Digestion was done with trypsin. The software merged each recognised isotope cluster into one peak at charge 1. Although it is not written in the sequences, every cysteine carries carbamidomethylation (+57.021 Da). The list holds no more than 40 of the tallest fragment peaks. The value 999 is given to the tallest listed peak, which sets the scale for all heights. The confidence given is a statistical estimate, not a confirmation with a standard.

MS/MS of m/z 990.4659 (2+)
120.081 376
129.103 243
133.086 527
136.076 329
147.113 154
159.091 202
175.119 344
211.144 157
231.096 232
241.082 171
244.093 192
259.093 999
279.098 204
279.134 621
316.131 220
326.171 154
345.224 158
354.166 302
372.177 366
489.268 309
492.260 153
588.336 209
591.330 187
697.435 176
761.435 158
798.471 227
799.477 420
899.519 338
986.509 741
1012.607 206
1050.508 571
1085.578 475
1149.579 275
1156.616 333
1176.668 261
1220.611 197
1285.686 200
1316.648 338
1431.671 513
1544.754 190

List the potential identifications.
* EEILDCAVCEAVVM[+15.9949]AVR - 99%

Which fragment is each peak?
[(175.119, "y1"), (231.096, "a2"), (241.082, "b2-H2O"), (259.093, "b2"), (345.224, "y3"), (354.166, "b3-H2O"), (372.177, "b3"), (492.260, "y4"), (591.330, "y5"), (697.435, "y7-CH4SO"), (761.435, "y7"), (986.509, "y9-CH4SO"), (1050.508, "y9"), (1085.578, "y10-CH4SO"), (1149.579, "y10"), (1156.616, "y11-CH4SO"), (1220.611, "y11"), (1316.648, "y12-CH4SO"), (1431.671, "y13-CH4SO"), (1544.754, "y14-CH4SO")]